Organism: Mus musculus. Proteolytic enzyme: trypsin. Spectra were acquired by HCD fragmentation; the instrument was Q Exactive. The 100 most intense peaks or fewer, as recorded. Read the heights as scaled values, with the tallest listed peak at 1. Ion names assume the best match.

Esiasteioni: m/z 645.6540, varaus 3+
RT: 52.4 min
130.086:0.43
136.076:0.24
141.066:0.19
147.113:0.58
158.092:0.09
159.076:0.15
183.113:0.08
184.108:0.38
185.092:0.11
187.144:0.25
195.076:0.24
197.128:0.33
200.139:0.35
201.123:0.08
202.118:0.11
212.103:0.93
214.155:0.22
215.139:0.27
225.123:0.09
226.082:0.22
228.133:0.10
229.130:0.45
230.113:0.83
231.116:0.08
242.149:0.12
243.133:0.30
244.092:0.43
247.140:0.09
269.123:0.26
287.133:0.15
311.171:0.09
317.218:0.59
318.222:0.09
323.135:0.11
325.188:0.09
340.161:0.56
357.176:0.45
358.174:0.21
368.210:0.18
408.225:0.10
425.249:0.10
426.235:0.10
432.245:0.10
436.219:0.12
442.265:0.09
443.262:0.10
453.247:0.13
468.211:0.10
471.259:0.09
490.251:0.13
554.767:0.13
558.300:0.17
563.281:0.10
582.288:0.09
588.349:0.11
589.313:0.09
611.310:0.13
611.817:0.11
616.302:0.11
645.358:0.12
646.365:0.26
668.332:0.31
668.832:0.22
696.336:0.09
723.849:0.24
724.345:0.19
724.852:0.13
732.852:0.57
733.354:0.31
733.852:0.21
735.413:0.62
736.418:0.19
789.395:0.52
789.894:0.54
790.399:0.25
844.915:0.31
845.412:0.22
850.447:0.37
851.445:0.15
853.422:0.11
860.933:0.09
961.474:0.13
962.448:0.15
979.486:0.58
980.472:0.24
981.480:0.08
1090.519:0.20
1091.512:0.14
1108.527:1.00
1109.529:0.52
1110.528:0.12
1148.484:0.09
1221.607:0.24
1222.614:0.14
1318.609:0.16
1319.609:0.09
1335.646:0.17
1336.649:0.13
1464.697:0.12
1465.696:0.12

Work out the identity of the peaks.
1108.53 = y9+ | 212.10 = b3-H2O+ | 230.11 = b3+ | 735.41 = y6+ | 317.22 = y3+ | 979.49 = y8+ | 147.11 = y1+ | 732.85 = y12++ | 340.16 = b4-H2O+ | 789.89 = y13++ M+1 | 1109.53 = y9+ M+1 | 789.40 = y13++ | 357.18 = internal-IEN | 244.09 = internal-EN | 130.09 = y1-NH3+ | 850.45 = y7+ | 200.14 = internal-NI-CO | 733.35 = y12++ M+1 | 844.92 = y14-NH3++ | 668.33 = y11++ | 243.13 = internal-IE | 215.14 = internal-IE-CO | 269.12 = internal-GTQ-H2O | 790.40 = y13++ M+2 | 1221.61 = y10+ | 723.85 = y12-H2O++ | 845.41 = y14-NH3++ M+1 | 214.16 = internal-QI-CO | 226.08 = internal-EN-H2O | 668.83 = y11++ M+1 | 733.85 = y12++ M+2 | 358.17 = b4+ | 1090.52 = y9-H2O+ | 141.07 = internal-GT-H2O | 724.35 = y12-H2O++ M+1 | 736.42 = y6+ M+1 | 368.21 = y6++ | 1335.65 = y11+ | 851.45 = y7+ M+1 | 287.13 = internal-GTQ | 159.08 = internal-GT | 962.45 = y8-NH3+ | 1222.61 = y10+ M+1 | 724.85 = y12-H2O++ M+2 | 961.47 = y8-H2O+ | 1336.65 = y11+ M+1 | 453.25 = b5-H2O+ | 490.25 = y8++ | 554.77 = y9++ | 611.31 = y10++ | 242.15 = internal-QI | 1465.70 = y12+ M+1 | 1110.53 = y9+ M+2 | 1464.70 = y12+ | 202.12 = a3+ | 588.35 = y5+ | 611.82 = y10++ M+1 | 853.42 = y14++ | 432.25 = y4+ | 443.26 = a5+ | 228.13 = internal-NI | 471.26 = b5+ | 582.29 = b6-H2O+ | 318.22 = y3+ M+1 | 225.12 = internal-IE-H2O | 696.34 = b7-H2O+ | 231.12 = b3+ M+1

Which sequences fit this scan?
AGTQIENIEEDFRDGLK
Assignment confidence: 99%

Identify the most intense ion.
The annotation at m/z 1108.527 is y9+, which stands for the last 9 residues (EEDFRDGLK), charge 1+.

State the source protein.
Alpha-actinin-1 (Actn1, Q7TPR4), residues 48 to 64.

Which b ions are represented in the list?
b3, b4 and b5.